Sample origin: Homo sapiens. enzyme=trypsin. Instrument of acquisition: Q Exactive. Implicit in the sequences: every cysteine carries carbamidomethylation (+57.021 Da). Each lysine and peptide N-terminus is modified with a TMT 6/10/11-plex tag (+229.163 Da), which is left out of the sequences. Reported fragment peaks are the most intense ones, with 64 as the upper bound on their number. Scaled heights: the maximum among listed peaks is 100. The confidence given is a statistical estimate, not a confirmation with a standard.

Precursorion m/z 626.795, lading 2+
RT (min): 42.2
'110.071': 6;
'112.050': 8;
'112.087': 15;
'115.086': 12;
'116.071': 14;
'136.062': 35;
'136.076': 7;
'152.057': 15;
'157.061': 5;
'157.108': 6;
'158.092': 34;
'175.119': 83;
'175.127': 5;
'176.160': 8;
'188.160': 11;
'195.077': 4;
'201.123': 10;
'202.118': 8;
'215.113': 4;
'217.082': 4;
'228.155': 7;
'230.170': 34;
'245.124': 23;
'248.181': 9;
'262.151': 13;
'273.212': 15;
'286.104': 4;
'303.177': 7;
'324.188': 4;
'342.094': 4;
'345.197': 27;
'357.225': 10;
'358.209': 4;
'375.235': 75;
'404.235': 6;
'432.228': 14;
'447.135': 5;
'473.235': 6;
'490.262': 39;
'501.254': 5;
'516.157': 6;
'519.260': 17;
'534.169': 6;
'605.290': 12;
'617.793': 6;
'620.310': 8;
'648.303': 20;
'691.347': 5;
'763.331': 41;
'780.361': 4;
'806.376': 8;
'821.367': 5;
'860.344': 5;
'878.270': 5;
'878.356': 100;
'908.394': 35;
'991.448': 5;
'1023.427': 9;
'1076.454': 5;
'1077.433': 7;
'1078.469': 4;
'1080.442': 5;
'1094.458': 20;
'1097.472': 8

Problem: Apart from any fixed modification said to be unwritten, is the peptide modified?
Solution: The answer is no.

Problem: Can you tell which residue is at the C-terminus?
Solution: That is arginine (R).

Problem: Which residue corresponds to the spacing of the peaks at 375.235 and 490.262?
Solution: Subtraction gives 115.027, which matches the residue mass of aspartate (D) (115.027).

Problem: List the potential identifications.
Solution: DSSEDDISR, probability 99%

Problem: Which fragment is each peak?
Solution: 175.12 y1 | 262.15 y2 | 375.24 y3 | 490.26 y4 | 605.29 y5 | 821.37 y7 | 908.39 y8 | 345.20 b1 | 432.23 b2 | 519.26 b3 | 648.30 b4 | 763.33 b5 | 878.36 b6 | 991.45 b7 | 1078.47 b8 | 157.11 y1-H2O | 158.09 y1-NH3 | 245.12 y2-NH3 | 357.23 y3-H2O | 358.21 y3-NH3 | 473.24 y4-NH3 | 501.25 b3-H2O | 860.34 b6-H2O | 404.24 a2 | 620.31 a4 | 617.79 precursor-H2O++ | 201.12 IS internal | 217.08 SE internal | 447.14 SEDD internal | 112.09 imm R-NH3 | 230.17 cleaved tag

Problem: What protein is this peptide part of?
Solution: ORC ubiquitin ligase 1 (OBI1, Q5W0B1), residues 441 to 449.

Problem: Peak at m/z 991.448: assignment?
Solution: The peak at m/z 991.448 comes from b7, that is, the first 7 residues (DSSEDDI), charge 1+.

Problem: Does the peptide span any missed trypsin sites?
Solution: None.

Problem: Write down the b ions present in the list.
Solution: b1, b2, b3, b4, b5, b6, b7 and b8.